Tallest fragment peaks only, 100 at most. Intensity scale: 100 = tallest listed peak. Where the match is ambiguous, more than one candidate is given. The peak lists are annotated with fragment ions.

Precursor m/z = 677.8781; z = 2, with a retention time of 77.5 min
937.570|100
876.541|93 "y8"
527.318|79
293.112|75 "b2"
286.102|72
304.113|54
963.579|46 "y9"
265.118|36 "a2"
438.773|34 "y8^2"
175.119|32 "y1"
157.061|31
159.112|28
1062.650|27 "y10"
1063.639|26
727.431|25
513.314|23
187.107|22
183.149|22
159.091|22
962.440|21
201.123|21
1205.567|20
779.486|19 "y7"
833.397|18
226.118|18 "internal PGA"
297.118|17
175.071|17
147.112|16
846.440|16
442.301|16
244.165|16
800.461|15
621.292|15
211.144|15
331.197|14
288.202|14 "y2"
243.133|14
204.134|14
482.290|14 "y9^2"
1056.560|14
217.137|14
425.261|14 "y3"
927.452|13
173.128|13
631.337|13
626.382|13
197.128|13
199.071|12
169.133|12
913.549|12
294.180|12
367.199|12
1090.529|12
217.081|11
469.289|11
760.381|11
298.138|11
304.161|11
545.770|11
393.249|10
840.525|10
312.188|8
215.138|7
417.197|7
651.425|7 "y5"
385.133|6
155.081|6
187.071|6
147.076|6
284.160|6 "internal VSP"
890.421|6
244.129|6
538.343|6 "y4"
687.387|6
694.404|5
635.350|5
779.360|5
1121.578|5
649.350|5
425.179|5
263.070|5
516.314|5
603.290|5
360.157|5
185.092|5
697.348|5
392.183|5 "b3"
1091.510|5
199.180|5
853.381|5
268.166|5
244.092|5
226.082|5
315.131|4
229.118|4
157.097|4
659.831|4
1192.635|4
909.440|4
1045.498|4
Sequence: YEVSPGALLHLR (0.99)
PTMs: none | Molecular formula: C62H99N17O17 | Calculated mass: 1353.7405 Da | Error: +0.9 ppm | Explained intensity: 27% | Backbone bonds with an ion: 9 of 11 | Protein match: Receptor-type tyrosine-protein phosphatase N2 (Ptprn2, Q63475) | Organism: Rattus norvegicus | Precursor neutral mass: 1353.742 Da | Residues the ladder does not order: Y1-E2, G6-A7

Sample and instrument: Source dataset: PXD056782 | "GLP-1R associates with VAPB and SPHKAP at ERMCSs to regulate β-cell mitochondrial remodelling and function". Material from Rattus norvegicus was analysed. The proteins underwent trypsin digestion. The fragmentation method was HCD, and the measurements were made on Q Exactive.